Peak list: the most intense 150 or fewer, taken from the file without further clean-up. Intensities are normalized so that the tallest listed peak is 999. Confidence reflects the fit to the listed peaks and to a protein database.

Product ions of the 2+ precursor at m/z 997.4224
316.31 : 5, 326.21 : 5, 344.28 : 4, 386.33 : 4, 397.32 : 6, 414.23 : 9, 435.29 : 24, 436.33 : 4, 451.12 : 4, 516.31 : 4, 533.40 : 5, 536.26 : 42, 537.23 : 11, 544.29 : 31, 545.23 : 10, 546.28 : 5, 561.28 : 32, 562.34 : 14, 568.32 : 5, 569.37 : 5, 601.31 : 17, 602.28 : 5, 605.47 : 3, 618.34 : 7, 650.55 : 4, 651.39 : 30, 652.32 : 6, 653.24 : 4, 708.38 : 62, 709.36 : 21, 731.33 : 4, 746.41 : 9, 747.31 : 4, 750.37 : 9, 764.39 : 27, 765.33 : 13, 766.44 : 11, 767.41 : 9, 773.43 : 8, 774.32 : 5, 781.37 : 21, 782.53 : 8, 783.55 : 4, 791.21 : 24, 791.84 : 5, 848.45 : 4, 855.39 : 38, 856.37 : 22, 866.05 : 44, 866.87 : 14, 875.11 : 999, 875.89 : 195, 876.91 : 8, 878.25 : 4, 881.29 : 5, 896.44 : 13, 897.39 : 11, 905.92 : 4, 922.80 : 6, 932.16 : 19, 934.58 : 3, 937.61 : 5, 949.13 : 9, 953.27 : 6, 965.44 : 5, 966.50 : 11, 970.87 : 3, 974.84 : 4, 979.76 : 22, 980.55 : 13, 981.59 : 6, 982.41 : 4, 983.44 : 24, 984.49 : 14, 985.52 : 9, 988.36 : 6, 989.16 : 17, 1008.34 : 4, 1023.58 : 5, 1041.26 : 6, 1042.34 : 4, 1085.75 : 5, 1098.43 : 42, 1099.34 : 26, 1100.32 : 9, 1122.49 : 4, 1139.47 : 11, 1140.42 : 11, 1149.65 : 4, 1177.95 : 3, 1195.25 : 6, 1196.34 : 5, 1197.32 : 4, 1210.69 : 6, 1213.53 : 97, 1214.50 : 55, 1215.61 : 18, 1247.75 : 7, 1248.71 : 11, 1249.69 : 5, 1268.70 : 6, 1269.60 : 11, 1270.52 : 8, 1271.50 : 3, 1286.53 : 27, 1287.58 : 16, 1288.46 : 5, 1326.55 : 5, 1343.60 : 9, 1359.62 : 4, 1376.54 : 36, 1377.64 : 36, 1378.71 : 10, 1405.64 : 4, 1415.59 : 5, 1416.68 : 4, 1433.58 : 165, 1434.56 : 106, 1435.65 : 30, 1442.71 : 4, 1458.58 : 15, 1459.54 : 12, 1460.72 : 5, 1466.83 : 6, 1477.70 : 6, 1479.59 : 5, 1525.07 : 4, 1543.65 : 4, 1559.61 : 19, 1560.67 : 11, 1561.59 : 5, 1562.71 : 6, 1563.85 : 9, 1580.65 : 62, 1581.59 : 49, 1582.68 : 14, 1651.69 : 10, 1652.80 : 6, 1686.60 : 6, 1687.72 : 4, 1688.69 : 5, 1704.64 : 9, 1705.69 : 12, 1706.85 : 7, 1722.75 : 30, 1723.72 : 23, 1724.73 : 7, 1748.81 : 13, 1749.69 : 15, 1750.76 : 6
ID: MNPAFGYDDQFGDTYPR - confident, 99%
Mods: none; Calculated mass: 1992.8312 Da; Precursor error: -0.5 ppm; Matched intensity: 67%; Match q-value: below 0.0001; Precursor neutral mass: 1992.830 Da; Order taken from the database: M1-N2, P3-A4, D9-Q10, P16-R17
Fragment matches:
435.29	y3
536.26	y4
651.39	y5
708.38	y6
855.39	y7
1098.43	y9
1213.53	y10
1376.54	y11
1433.58	y12
1580.65	y13
875.11	y15++
561.28	b5
781.37	b7
1286.53	b11
1722.75	b15
866.05	y15-H2O++
544.29	b5-NH3
764.39	b7-NH3
436.33	y3 isotope
537.23	y4 isotope
545.23	b5-NH3 isotope
562.34	b5 isotope
652.32	y5 isotope
709.36	y6 isotope
765.33	b7-NH3 isotope
782.53	b7 isotope
856.37	y7 isotope
1099.34	y9 isotope
1214.50	y10 isotope
1287.58	b11 isotope
1377.64	y11 isotope
1434.56	y12 isotope
1581.59	y13 isotope
1723.72	b15 isotope

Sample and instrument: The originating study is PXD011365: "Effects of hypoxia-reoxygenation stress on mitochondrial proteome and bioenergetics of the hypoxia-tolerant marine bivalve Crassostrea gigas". The sample was obtained from Magallana gigas. Sample details: material: gill mitochondria; extract: phosphoprotein-enriched mitochondrial proteins. Digestion: trypsin. Peptide fragmentation: CID. Fragment m/z values are accurate only to about 0.5.